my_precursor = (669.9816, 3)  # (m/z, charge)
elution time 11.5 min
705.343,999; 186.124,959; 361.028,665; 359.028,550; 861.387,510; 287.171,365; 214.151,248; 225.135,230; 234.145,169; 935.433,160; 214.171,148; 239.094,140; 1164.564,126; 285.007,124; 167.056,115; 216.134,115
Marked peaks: {"234.145": "y2", "705.343": "y7", "935.433": "y9", "1164.564": "y11", "861.387": "y17^2+", "186.124": "b2", "287.171": "b3", "216.134": "y2-H2O"}
Matches:
* GKTPGGAC[+57.0215]DTKTEPGTSESK, 90%
Chemical formula: C80H134N24O34S
Calculated mass: 2006.9215 Da
Intensity explained: 61%
Cleavages seen: 6 of 19

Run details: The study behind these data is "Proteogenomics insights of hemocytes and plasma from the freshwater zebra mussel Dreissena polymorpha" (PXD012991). The sample analysed here came from Dreissena polymorpha. Proteins were proteolysed with trypsin. The instrument used was Q Exactive.